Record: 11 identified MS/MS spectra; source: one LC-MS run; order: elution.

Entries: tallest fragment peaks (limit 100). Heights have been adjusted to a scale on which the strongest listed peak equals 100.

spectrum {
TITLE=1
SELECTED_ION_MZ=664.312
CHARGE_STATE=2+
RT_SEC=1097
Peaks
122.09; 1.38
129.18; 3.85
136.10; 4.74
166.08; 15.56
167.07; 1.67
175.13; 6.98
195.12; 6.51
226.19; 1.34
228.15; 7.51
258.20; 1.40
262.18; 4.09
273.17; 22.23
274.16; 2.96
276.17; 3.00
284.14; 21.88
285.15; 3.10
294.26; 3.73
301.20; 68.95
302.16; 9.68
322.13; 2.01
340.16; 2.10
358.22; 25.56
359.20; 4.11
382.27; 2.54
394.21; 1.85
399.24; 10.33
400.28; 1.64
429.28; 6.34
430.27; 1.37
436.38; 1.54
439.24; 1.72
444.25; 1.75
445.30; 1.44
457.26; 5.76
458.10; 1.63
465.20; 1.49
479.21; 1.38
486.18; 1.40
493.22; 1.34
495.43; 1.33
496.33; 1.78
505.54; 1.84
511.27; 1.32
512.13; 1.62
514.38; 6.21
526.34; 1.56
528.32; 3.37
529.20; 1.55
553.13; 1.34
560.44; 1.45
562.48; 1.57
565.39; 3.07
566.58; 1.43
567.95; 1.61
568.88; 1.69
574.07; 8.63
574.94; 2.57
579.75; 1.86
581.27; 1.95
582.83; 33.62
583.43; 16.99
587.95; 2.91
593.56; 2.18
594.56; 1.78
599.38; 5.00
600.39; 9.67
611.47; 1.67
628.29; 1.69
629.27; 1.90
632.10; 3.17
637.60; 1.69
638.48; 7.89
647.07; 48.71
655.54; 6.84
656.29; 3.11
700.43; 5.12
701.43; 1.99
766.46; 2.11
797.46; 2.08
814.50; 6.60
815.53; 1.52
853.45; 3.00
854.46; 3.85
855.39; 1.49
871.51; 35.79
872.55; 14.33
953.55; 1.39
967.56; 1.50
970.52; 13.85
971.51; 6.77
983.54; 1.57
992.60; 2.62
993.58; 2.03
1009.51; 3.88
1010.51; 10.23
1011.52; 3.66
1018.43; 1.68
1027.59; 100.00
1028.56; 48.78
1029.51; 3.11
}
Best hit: YHGVGNTAEHSR, very strong
Backbone bonds with an ion: 11 of 11
Source protein: 60S ribosomal subunit protein L31, putative (Tb09.211.3270, Q38DH8)
Organism: Trypanosoma brucei
Peak assignments:
175.13,y1 +R
262.18,y2 +S
399.24,y3 +H
528.32,y4 +E
599.38,y5 +A
700.43,y6 +T
814.50,y7 +N
871.51,y8 +G
970.52,y9 +V
1027.59,y10 +G
582.83,y11++ +H
301.20,b2 +YH
358.22,b3 +G
457.26,b4 +V
382.27,y3-NH3
797.46,y7-NH3
853.45,y8-H2O
854.46,y8-NH3
1009.51,y10-H2O
1010.51,y10-NH3
574.07,y11-H2O++
284.14,b2-NH3
340.16,b3-H2O
273.17,a2
429.28,a4
600.39,a6
655.54,prec-H2O++
359.20,b3 isotope
400.28,y3 isotope
458.10,b4 isotope
529.20,y4 isotope
701.43,y6 isotope
815.53,y7 isotope
855.39,y8-NH3 isotope
872.55,y8 isotope
971.51,y9 isotope
1011.52,y10-NH3 isotope
1028.56,y10 isotope

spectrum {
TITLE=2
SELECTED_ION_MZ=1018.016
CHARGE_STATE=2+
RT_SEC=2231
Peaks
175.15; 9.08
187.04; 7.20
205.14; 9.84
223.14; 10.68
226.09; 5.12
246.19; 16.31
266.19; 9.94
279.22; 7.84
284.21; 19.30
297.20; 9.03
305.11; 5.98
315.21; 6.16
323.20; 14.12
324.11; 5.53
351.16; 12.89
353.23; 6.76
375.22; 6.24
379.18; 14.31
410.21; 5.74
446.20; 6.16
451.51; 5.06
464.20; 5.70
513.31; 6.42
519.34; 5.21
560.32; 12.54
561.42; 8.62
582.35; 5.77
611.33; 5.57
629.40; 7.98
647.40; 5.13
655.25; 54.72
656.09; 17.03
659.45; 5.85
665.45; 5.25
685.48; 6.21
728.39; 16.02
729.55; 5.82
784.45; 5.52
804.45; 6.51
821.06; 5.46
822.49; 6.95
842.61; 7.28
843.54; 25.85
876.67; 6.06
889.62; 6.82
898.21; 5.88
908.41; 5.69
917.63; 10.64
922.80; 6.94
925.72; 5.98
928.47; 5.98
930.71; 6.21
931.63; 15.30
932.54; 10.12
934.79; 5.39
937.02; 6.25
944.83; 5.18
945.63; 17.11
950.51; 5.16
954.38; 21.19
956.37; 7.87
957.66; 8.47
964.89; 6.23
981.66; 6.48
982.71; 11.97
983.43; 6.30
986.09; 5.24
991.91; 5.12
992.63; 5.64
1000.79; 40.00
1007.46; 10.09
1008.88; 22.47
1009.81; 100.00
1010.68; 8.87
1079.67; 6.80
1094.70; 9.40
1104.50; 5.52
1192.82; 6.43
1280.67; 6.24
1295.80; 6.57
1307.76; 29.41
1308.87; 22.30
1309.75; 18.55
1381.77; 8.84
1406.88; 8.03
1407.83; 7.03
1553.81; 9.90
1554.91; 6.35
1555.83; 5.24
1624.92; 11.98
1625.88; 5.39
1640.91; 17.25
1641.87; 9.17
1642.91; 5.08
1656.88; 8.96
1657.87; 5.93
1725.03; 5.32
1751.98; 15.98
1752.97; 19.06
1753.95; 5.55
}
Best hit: RKVEYQQFLDVC(cam)GQHK, very strong
Backbone bonds with an ion: 8 of 15
Peak assignments:
284.21,y2 +HK
629.40,y5 +C(cam)GQ
728.39,y6 +V
843.54,y7 +D
513.31,b4
804.45,b6 +YQ
932.54,b7 +Q
1079.67,b8 +F
1192.82,b9 +L
1307.76,b10 +D
1406.88,b11 +V
1751.98,b14 +C(cam)GQ
266.19,y2-H2O
611.33,y5-H2O
659.45,b5-NH3
729.55,y6 isotope
1308.87,b10 isotope
1407.83,b11 isotope
1752.97,b14 isotope

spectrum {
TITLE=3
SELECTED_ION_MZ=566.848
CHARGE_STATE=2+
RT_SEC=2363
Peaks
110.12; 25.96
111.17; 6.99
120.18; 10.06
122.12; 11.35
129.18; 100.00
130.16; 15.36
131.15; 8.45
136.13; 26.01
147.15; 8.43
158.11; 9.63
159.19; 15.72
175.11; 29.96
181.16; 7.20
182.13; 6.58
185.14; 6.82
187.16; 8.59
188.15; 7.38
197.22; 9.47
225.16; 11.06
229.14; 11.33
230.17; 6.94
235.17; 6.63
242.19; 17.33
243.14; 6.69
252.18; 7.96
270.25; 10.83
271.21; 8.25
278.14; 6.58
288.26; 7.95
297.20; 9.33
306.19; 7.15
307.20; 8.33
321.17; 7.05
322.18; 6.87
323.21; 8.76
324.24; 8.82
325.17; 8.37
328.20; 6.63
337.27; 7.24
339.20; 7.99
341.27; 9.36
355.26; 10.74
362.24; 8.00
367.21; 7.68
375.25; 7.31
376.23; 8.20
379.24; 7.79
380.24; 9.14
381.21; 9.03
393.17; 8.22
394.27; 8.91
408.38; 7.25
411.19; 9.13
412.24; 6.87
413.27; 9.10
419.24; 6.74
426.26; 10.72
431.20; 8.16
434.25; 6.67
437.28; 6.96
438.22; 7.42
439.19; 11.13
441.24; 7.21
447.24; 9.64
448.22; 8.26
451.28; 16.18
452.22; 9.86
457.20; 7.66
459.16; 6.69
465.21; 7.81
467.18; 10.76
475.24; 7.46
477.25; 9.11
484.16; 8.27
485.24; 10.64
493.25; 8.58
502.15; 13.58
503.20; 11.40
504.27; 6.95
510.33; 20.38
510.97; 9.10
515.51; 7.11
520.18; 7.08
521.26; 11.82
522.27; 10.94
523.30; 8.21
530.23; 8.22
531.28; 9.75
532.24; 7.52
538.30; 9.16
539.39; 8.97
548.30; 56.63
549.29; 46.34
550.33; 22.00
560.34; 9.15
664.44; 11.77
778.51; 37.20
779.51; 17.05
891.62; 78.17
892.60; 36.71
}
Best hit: LKLNNVYIR, very strong
Backbone bonds with an ion: 8 of 8
Source protein: ER membrane protein complex subunit 1 (Tb04.5E12.1170, Q57ZY7)
Organism: Trypanosoma brucei
Peak assignments:
175.11,y1 +R
288.26,y2 +I
451.28,y3 +Y
550.33,y4 +V
664.44,y5 +N
778.51,y6 +N
891.62,y7 +L
510.33,y8++ +K
242.19,b2 +LK
355.26,b3 +L
158.11,y1-NH3
270.25,y2-H2O
434.25,y3-NH3
225.16,b2-NH3
337.27,b3-H2O
136.13,imm Y
779.51,y6 isotope
892.60,y7 isotope

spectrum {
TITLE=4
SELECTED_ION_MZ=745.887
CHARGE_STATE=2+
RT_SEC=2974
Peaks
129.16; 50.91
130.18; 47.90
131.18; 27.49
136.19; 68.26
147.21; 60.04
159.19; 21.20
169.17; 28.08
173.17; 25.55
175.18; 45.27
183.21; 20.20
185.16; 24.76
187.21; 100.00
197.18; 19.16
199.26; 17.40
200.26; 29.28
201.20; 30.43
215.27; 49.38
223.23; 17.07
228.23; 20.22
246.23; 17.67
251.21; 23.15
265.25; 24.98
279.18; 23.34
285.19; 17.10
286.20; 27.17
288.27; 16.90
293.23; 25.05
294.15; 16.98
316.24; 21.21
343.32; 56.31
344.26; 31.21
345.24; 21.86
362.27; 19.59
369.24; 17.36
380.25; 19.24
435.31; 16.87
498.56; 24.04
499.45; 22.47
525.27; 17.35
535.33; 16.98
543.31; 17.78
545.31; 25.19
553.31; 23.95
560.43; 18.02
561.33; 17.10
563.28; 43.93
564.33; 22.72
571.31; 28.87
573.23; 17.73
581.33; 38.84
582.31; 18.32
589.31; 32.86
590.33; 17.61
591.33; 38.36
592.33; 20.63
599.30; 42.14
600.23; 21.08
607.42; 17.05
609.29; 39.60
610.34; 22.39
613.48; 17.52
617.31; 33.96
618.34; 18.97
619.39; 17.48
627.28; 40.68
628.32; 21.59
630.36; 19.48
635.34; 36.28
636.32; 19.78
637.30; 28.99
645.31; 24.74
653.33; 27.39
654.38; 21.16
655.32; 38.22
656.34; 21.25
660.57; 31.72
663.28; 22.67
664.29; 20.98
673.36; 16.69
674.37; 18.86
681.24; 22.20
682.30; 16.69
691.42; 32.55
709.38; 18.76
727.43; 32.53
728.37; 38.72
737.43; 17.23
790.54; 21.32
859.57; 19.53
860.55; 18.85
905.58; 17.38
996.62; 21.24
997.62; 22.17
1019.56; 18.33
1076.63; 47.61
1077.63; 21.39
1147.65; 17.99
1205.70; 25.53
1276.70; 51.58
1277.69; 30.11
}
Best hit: TIAEGNDVQQFLR, very strong
Backbone bonds with an ion: 11 of 12
Source protein: Uncharacterized protein (Tb07.27E10.330, Q57ZH8)
Organism: Trypanosoma brucei
Peak assignments:
175.18,y1 +R
288.27,y2 +L
435.31,y3 +F
563.28,y4 +Q
691.42,y5 +Q
790.54,y6 +V
905.58,y7 +D
1019.56,y8 +N
1076.63,y9 +G
1205.70,y10 +E
1276.70,y11 +A
215.27,b2 +TI
286.20,b3 +A
197.18,b2-H2O
187.21,a2
673.36,a7 or y5-H2O
1077.63,y9 isotope
1277.69,y11 isotope

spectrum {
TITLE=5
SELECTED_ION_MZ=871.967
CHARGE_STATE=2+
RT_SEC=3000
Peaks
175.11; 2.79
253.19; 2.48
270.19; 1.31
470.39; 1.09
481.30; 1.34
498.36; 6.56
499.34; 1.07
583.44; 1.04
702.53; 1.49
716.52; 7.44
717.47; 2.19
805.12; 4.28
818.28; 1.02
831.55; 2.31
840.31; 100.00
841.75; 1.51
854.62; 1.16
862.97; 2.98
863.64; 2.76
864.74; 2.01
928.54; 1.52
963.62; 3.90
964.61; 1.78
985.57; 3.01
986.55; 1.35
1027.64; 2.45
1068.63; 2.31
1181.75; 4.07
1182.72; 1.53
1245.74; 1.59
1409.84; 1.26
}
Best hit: LRLDLM(ox)GPDALANATR, strong
Backbone bonds with an ion: 5 of 15
Source protein: RNA-editing substrate-binding complex 8 protein HEAT repeats domain-containing protein (Tb10.6k15.0150, Q389W4)
Organism: Trypanosoma brucei
Peak assignments:
175.11,y1 +R
716.52,y7
831.55,y8 +D
985.57,y10 +GP
498.36,b4
1027.64,b9
253.19,b2-NH3
481.30,b4-NH3
862.97,prec-H2O++
499.34,b4 isotope
717.47,y7 isotope
986.55,y10 isotope

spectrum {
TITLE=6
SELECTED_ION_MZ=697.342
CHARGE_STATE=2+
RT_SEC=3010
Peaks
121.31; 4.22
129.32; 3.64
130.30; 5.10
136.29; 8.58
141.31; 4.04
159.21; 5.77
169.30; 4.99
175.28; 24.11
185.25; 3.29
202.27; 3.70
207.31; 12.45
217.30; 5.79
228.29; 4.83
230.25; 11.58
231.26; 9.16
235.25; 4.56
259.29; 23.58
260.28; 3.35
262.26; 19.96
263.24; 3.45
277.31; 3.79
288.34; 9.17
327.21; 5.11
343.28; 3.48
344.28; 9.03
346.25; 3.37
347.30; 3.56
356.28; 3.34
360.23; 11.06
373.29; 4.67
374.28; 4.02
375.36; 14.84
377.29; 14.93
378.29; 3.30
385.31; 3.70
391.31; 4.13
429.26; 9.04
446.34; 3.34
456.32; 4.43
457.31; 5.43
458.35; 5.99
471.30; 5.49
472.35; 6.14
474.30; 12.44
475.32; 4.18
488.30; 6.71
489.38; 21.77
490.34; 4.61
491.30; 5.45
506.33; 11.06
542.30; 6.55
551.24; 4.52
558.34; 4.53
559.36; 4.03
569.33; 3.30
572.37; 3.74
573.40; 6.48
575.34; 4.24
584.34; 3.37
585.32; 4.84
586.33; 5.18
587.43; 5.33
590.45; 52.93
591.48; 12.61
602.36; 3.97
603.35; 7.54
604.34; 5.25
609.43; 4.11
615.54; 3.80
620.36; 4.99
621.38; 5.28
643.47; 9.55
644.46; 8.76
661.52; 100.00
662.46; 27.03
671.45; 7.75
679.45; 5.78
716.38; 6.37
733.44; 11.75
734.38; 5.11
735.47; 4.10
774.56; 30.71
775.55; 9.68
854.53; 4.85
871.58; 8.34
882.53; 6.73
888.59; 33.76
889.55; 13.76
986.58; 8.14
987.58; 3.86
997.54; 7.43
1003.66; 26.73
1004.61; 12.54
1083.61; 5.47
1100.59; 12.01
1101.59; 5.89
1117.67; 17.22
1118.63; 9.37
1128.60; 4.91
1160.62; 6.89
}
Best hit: (ac)-SFNDNLATNSIR, very strong
Backbone bonds with an ion: 11 of 11
Source protein: Transketolase (Tb08.11J15.550, Q57YL8)
Organism: Trypanosoma brucei
Peak assignments:
175.28,y1 +R
288.34,y2 +I
375.36,y3 +S
489.38,y4 +N
590.45,y5 +T
661.52,y6 +A
774.56,y7 +L
888.59,y8 +N
1003.66,y9 +D
1117.67,y10 +N
130.30,b1 +(ac)-S
277.31,b2 +F
391.31,b3 +N
506.33,b4 +D
620.36,b5 +N
733.44,b6 +L
472.35,y4-NH3
573.40,y5-NH3
643.47,y6-H2O
871.58,y8-NH3
986.58,y9-NH3
1100.59,y10-NH3
259.29,b2-H2O
373.29,b3-H2O
488.30,b4-H2O
602.36,b5-H2O
603.35,b5-NH3
716.38,b6-NH3
490.34,y4 isotope
591.48,y5 isotope
662.46,y6 isotope
734.38,b6 isotope
775.55,y7 isotope
889.55,y8 isotope
987.58,y9-NH3 isotope
1004.61,y9 isotope
1101.59,y10-NH3 isotope
1118.63,y10 isotope

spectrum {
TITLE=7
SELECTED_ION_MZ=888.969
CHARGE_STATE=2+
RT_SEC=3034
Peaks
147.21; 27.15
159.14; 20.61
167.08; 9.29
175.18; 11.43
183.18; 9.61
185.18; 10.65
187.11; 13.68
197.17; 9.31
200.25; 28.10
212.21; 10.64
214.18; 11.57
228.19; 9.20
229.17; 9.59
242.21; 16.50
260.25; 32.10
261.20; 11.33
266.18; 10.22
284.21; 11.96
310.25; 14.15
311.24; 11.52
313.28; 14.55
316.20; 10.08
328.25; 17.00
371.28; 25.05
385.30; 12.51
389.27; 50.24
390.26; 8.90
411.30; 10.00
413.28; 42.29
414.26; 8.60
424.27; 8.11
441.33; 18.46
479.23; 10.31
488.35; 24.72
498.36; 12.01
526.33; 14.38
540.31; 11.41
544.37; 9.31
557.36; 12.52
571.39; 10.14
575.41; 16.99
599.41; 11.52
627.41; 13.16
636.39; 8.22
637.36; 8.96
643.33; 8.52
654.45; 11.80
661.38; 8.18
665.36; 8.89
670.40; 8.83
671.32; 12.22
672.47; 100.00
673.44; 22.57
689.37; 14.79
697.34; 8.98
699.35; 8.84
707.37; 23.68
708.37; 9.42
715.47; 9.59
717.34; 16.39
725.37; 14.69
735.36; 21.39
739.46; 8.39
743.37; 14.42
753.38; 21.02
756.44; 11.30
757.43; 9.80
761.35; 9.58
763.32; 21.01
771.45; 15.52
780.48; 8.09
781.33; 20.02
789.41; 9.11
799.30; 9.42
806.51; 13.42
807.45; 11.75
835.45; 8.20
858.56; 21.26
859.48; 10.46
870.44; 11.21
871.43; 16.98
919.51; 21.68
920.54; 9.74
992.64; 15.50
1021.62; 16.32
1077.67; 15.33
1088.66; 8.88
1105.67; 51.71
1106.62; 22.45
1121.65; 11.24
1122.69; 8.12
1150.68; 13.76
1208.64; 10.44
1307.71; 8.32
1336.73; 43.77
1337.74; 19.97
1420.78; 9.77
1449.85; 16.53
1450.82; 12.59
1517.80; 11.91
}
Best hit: KAQLGEEYWPSVELK, very strong
Backbone bonds with an ion: 13 of 14
Source protein: Uncharacterized protein (Tb11.47.0024, Q387C7)
Organism: Trypanosoma brucei
Peak assignments:
147.21,y1 +K
260.25,y2 +L
389.27,y3 +E
488.35,y4 +V
575.41,y5 +S
672.47,y6 +P
858.56,y7 +W
1021.62,y8 +Y
1150.68,y9 +E
1336.73,y11 +GE
1449.85,y12 +L
200.25,b2 +KA
328.25,b3 +Q
441.33,b4 +L
498.36,b5 +G
627.41,b6 +E
756.44,b7 +E
919.51,b8 +Y
1105.67,b9 +W
1517.80,b13
242.21,y2-H2O
371.28,y3-H2O
557.36,y5-H2O
654.45,y6-H2O
183.18,b2-NH3
310.25,b3-H2O
424.27,b4-NH3
739.46,b7-NH3
413.28,a4
599.41,a6
159.14,imm W
390.26,y3 isotope
673.44,y6 isotope
859.48,y7 isotope
920.54,b8 isotope
1106.62,b9 isotope
1337.74,y11 isotope
1450.82,y12 isotope

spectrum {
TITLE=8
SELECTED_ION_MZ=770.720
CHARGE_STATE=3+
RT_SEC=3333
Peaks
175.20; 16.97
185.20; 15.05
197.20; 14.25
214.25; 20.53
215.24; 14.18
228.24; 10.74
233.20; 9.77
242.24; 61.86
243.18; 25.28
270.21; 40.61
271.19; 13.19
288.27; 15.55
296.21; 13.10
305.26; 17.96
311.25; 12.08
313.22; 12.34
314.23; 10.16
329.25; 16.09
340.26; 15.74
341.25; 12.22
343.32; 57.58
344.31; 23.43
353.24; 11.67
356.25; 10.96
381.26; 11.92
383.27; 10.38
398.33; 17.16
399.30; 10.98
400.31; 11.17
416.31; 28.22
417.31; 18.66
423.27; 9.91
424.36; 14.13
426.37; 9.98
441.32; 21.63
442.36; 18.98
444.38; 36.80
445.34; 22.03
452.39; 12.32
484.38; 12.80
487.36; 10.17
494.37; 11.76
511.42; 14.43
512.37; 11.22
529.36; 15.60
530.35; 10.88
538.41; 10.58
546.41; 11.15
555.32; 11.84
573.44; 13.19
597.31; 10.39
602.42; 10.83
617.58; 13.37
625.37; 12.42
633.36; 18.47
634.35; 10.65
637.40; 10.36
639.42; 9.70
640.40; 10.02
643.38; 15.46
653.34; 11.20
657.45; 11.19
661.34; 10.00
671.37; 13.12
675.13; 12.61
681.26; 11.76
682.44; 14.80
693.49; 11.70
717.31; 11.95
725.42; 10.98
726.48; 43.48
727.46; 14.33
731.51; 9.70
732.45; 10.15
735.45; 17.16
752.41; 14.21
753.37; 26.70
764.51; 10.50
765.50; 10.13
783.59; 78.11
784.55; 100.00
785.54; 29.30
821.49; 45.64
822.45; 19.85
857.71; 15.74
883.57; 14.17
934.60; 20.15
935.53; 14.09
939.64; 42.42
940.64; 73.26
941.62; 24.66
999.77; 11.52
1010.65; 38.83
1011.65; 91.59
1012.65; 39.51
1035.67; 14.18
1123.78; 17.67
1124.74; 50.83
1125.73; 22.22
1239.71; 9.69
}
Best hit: GAIAGNIHDYLNHLGAFEGNAR, very strong
Backbone bonds with an ion: 13 of 21
Source protein: Uncharacterized protein (Tb09.160.2370, Q38FF6)
Organism: Trypanosoma brucei
Peak assignments:
175.20,y1 +R
417.31,y4 +GNA
546.41,y5 +E
693.49,y6 +F
764.51,y7 +A
821.49,y8 +G
934.60,y9 +L
731.51,y13++
857.71,y15++ +HD
999.77,y18++ +GNI
242.24,b3 +GAI
313.22,b4 +A
484.38,b6 +GN
1239.71,b12
228.24,y2-H2O
343.32,y3-NH3
400.31,y4-NH3
529.36,y5-NH3
214.25,a3
822.45,y8 isotope
935.53,y9 isotope

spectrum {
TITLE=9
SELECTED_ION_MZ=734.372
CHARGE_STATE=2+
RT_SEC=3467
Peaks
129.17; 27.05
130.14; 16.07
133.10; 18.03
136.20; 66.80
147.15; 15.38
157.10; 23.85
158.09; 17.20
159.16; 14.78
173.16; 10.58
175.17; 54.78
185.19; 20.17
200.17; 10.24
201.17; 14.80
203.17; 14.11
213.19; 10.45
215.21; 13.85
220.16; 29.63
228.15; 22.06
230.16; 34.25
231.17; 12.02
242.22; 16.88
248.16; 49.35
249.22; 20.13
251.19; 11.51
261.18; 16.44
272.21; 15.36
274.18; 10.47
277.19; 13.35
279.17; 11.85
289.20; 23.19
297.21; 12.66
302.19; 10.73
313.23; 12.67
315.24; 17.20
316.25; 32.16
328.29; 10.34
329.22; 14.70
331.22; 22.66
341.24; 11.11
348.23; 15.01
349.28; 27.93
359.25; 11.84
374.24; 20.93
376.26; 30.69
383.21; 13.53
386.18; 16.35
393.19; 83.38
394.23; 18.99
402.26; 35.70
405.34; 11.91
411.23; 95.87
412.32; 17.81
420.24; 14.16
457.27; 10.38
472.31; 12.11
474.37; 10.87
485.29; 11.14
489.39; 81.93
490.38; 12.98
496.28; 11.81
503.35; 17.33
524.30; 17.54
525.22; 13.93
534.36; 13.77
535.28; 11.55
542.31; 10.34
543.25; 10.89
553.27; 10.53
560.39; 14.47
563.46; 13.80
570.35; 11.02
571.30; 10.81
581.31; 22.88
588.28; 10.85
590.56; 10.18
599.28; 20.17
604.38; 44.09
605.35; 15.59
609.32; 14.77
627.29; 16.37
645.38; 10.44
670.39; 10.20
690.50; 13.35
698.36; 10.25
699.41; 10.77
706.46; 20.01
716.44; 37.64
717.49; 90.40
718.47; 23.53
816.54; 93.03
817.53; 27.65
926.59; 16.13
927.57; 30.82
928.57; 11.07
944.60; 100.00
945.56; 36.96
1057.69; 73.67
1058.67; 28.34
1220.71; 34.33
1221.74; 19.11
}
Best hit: C(cam)SYLQVLDLSNR, very strong
Backbone bonds with an ion: 10 of 11
Source protein: Uncharacterized protein (Tb08.5H5.720, Q57UI2)
Organism: Trypanosoma brucei
Peak assignments:
175.17,y1 +R
289.20,y2 +N
376.26,y3 +S
489.39,y4 +L
604.38,y5 +D
717.49,y6 +L
816.54,y7 +V
944.60,y8 +Q
1057.69,y9 +L
1220.71,y10 +Y
248.16,b2 +C(cam)S
411.23,b3 +Y
524.30,b4 +L
272.21,y2-NH3
472.31,y4-NH3
699.41,y6-H2O
926.59,y8-H2O
927.57,y8-NH3
230.16,b2-H2O
393.19,b3-H2O
133.10,a1
220.16,a2
383.21,a3
496.28,a4
359.25,y3-NH3 or y6++
136.20,imm Y
394.23,b3-H2O isotope
412.32,b3 isotope
490.38,y4 isotope
605.35,y5 isotope
718.47,y6 isotope
817.53,y7 isotope
928.57,y8-NH3 isotope
945.56,y8 isotope
1058.67,y9 isotope
1221.74,y10 isotope

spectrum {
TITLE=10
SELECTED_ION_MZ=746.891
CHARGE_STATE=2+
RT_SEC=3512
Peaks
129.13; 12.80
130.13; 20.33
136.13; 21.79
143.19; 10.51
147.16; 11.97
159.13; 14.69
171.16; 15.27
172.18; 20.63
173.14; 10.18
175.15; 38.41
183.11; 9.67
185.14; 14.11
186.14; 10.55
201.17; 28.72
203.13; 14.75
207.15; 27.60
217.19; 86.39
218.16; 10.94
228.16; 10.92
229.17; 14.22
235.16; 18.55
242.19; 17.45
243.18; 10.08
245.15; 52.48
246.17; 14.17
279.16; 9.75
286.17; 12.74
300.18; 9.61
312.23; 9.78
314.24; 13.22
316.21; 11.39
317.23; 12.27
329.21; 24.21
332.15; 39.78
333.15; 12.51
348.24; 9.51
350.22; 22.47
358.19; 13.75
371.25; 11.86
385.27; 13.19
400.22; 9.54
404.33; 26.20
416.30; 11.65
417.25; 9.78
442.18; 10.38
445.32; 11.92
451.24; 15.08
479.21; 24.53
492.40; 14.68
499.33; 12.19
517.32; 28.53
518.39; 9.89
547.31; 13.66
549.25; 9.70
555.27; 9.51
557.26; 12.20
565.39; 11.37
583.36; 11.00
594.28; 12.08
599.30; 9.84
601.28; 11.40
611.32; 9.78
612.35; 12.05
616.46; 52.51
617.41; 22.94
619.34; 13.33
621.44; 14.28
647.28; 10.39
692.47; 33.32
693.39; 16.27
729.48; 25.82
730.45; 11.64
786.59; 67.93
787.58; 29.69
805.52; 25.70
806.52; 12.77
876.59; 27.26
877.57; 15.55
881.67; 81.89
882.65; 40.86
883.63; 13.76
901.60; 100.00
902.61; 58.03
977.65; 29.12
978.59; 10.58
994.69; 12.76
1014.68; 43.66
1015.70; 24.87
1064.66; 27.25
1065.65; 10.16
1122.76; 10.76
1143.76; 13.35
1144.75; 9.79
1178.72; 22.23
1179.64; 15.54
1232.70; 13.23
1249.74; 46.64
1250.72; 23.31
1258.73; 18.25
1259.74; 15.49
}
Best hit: FSDEIDGIVLSAAR, very strong
Backbone bonds with an ion: 11 of 13
Source protein: Dynein heavy chain, putative (Tb04.5E12.710, Q580B5)
Organism: Trypanosoma brucei
Peak assignments:
175.15,y1 +R
317.23,y3 +AA
404.33,y4 +S
517.32,y5 +L
616.46,y6 +V
729.48,y7 +I
786.59,y8 +G
901.60,y9 +D
1014.68,y10 +I
1143.76,y11 +E
1258.73,y12 +D
235.16,b2 +FS
350.22,b3 +D
479.21,b4 +E
229.17,y2-NH3
217.19,b2-H2O
332.15,b3-H2O
207.15,a2
451.24,a4
518.39,y5 isotope
617.41,y6 isotope
730.45,y7 isotope
787.58,y8 isotope
902.61,y9 isotope
1015.70,y10 isotope
1144.75,y11 isotope
1259.74,y12 isotope

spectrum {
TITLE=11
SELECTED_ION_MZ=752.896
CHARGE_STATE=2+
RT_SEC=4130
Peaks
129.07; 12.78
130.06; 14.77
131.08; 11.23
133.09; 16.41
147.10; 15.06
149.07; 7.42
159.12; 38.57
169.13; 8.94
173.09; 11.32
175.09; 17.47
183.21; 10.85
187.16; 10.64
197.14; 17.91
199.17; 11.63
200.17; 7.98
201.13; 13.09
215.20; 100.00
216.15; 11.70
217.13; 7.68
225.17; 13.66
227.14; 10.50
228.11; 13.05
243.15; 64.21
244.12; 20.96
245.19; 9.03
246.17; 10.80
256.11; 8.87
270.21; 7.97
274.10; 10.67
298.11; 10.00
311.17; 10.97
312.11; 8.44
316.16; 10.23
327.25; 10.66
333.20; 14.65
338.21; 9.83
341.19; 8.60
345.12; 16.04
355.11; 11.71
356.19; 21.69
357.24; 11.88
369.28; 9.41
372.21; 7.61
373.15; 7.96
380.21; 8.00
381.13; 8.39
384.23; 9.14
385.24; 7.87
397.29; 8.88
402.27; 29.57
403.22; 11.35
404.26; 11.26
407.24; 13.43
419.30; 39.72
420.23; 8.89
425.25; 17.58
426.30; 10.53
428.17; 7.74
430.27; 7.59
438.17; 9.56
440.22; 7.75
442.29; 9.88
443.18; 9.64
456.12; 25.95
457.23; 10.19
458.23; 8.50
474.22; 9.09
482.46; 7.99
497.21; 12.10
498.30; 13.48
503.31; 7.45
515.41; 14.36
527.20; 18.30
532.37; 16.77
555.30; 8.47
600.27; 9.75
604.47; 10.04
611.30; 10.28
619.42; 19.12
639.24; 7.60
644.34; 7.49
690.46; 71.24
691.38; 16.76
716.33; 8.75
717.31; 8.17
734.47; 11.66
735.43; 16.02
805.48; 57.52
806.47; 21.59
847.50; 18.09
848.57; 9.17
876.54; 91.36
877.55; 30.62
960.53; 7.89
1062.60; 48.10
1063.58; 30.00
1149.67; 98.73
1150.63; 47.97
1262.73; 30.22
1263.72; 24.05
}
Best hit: EIISWADASLPFR, very strong
Backbone bonds with an ion: 10 of 12
Source protein: Uncharacterized protein (Tb11.02.4330, Q385C2)
Organism: Trypanosoma brucei
Peak assignments:
175.09,y1 +R
419.30,y3 +PF
532.37,y4 +L
619.42,y5 +S
690.46,y6 +A
805.48,y7 +D
876.54,y8 +A
1062.60,y9 +W
1149.67,y10 +S
1262.73,y11 +I
243.15,b2 +EI
356.19,b3 +I
402.27,y3-NH3
225.17,b2-H2O
338.21,b3-H2O
425.25,b4-H2O
611.30,b5-H2O
215.20,a2
159.12,imm W
403.22,y3-NH3 isotope
420.23,y3 isotope
691.38,y6 isotope
806.47,y7 isotope
877.55,y8 isotope
1063.58,y9 isotope
1150.63,y10 isotope
1263.72,y11 isotope

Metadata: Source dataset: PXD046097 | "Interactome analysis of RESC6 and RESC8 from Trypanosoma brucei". Sample from Trypanosoma brucei. Sample details: strain: procyclic form 29-13; material: mitochondrial extract; extract: streptavidin pulldown of biotinylated proteins; genotype: RESC8-TurboID, RESC14 RNAi. Cleaved with trypsin. The spectra come from Orbitrap Fusion Lumos, and fragmentation was by HCD. MS2 resolution: low (0.5 m/z tolerance).